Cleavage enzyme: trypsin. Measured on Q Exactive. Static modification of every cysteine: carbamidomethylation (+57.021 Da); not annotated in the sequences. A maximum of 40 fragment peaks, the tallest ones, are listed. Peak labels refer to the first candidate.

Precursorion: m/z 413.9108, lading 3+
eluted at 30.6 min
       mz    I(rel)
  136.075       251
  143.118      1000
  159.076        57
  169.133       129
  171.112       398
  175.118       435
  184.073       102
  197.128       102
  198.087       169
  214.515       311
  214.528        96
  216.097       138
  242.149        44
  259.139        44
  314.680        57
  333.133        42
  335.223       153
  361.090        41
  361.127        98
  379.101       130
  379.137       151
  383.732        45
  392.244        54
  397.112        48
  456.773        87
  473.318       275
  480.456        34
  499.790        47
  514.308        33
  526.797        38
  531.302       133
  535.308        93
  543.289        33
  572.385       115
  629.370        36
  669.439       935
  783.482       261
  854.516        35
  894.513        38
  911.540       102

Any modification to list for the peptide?
No.

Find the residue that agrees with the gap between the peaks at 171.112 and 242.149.
They sit 71.037 apart, and that matches alanine (A) (residue mass 71.037).

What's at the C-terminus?
The residue is arginine (R).

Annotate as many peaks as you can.
175.118 = y1+ +R, 473.318 = y4+ +GLK, 572.385 = y5+ +V, 669.439 = y6+ +P, 335.223 = y6++, 783.482 = y7+ +N, 392.244 = y7++, 854.516 = y8+ +A, 911.540 = y9+ +G, 499.790 = y10++ +S, 535.308 = y11++ +A, 171.112 = b2+ +AV, 242.149 = b3+ +A, 383.732 = y7-NH3++, 894.513 = y9-NH3+, 526.797 = y11-NH3++, 143.118 = a2+, 159.076 = internal AS, 169.133 = internal PV-CO, 197.128 = internal PV, 198.087 = internal ASG-H2O, 216.097 = internal ASG

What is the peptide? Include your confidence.
AVASGANPVGLKR (confidence 0.99)